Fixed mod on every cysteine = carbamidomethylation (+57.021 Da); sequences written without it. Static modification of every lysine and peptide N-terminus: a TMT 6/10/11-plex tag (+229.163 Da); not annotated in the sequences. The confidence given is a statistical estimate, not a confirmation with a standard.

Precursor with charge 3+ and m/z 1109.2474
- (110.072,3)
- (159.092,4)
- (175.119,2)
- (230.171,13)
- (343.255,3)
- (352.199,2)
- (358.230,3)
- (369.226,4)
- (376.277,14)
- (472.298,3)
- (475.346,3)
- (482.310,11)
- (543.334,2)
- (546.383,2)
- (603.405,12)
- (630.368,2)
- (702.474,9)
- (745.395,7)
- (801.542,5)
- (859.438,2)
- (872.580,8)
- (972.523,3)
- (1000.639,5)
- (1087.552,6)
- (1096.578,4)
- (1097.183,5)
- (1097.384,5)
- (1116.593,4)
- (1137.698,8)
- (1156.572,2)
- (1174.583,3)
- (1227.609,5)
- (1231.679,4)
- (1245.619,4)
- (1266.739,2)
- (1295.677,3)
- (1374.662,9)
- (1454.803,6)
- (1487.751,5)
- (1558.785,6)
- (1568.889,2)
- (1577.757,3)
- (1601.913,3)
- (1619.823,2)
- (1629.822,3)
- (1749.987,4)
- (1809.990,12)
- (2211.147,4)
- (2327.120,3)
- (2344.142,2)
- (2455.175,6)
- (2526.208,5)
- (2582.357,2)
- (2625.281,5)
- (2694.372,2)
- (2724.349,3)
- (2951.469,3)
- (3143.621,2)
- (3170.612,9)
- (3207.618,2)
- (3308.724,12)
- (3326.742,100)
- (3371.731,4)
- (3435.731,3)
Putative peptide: LEASDGGLDSAELAAELGMEHQAVVGAVK
Reliability: 99%
Molecular formula: C137[13C]8H239N35[15N]2O49S
Bond coverage: 25 of 28
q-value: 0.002
Organism: Homo sapiens
Fragment annotation: 376.277 is y1 +K, 475.346 is y2 +V, 546.383 is y3 +A, 603.405 is y4 +G, 702.474 is y5 +V, 801.542 is y6 +V, 872.580 is y7 +A, 1000.639 is y8 +Q, 1137.698 is y9 +H, 1266.739 is y10 +E, 1454.803 is y12 +GM, 343.255 is b1 +L, 472.298 is b2 +E, 543.334 is b3 +A, 630.368 is b4 +S, 745.395 is b5 +D, 859.438 is b7 +GG, 972.523 is b8 +L, 1087.552 is b9 +D, 1174.583 is b10 +S, 1245.619 is b11 +A, 1374.662 is b12 +E, 1487.751 is b13 +L, 1558.785 is b14 +A, 1629.822 is b15 +A, 1156.572 is b10-H2O, 110.072 is imm. H, 230.171 is intact tag

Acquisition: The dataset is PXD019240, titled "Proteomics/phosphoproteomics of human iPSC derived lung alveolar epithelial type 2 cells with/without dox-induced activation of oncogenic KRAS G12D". Material from Homo sapiens was analysed. Sample details: strain: iPSC line with NKX2-1 GFP and SFTPC tdTomato reporters; material: iPSC-derived alveolar epithelial type 2 cells; genotype: doxycycline-inducible KRAS G12D in AAVS1; extract: whole proteome; tmt mix: doxycycline vs vehicle. Digestion was done with trypsin. Measurements were performed with Q Exactive HF-X as the instrument. Fragment m/z values are singly charged equivalents where a charge could be assigned, and as recorded otherwise.